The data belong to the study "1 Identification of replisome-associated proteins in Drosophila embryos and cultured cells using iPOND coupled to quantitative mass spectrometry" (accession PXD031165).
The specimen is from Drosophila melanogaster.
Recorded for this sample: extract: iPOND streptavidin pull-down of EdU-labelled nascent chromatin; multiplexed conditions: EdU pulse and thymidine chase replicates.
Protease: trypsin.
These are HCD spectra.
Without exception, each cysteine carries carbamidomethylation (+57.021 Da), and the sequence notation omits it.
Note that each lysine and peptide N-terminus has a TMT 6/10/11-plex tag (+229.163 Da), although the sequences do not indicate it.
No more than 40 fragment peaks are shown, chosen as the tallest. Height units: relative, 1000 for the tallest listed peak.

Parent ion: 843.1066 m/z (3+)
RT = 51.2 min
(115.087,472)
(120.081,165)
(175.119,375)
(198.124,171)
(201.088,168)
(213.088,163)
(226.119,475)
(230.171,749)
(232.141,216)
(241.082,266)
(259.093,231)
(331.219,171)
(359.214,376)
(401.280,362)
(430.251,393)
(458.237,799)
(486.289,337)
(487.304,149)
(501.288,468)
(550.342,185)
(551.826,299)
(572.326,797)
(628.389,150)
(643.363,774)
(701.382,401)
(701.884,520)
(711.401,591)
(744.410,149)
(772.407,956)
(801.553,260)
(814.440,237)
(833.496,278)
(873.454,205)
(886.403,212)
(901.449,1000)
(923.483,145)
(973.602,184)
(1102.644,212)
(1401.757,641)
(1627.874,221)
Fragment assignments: [(175.119, "y1 +R"), (801.553, "y5"), (401.280, "y5++"), (973.602, "y7 +GD"), (487.304, "y7++"), (1102.644, "y8 +E"), (551.826, "y8++"), (1401.757, "y11 +PSD"), (701.382, "y11++"), (359.214, "b1 +E"), (430.251, "b2 +A"), (501.288, "b3 +A"), (572.326, "b4 +A"), (643.363, "b5 +A"), (772.407, "b6 +E"), (901.449, "b7 +E"), (331.219, "a1"), (744.410, "a6"), (873.454, "a7"), (198.124, "internal PQ-CO"), (201.088, "internal AE"), (226.119, "internal PQ"), (241.082, "internal EE-H2O"), (259.093, "internal EE"), (230.171, "whole tag"), (701.884, "y11++ M+1")]
Best candidate: EAAAAEEPQPSDEGDVVAKR (99%)
Modifications: only the fixed ones | Chemical formula: C101[13C]8H177N27[15N]2O39 | Calculated monoisotopic mass: 2526.2968 Da | Error: +0.5 ppm | Explained intensity: 72% | Bonds covered: 12 of 19 | Protein match: LD15904p (pzg, Q9VP57) | Residues: 712-731 | Protein's organism: Drosophila melanogaster | Observed mass: 2526.298 Da | Residues the ladder does not order: P8-Q9, P10-D12, G14-D15, V16-K19